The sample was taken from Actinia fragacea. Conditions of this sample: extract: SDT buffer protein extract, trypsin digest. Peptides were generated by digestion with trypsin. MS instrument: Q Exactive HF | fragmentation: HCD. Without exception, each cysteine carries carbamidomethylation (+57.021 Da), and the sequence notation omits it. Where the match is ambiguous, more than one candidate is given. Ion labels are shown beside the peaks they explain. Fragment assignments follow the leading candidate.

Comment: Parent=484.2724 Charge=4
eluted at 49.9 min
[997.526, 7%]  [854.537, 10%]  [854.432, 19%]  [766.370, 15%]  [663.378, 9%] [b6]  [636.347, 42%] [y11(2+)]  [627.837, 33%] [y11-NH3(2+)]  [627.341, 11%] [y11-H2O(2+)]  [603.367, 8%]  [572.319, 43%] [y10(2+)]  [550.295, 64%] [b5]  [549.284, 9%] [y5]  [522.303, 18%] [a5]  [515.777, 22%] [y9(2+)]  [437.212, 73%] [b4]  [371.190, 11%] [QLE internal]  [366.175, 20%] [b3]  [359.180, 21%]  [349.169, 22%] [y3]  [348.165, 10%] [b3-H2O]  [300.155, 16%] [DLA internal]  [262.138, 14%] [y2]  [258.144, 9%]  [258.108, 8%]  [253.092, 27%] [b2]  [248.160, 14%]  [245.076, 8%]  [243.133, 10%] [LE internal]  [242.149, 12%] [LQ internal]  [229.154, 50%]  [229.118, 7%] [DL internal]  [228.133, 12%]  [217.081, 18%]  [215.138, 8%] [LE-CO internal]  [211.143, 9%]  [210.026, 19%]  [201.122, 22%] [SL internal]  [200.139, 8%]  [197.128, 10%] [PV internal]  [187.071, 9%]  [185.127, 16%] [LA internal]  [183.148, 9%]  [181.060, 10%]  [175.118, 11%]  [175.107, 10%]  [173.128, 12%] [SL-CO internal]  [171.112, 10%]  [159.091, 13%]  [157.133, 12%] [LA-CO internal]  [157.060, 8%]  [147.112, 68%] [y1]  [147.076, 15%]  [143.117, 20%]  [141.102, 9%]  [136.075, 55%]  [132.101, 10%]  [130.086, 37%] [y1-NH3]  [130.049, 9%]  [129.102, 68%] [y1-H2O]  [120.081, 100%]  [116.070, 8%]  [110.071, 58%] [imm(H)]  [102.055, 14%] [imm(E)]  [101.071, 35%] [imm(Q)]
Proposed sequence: HDLALLQLERPVSLSDK, 99%
Mods: none
Explained intensity: 61%
Cleavages seen: 11 of 16
From protein: Chymotrypsinogen B-like (LOC116305519, A0A6P8IZF8)
Protein positions: 115-131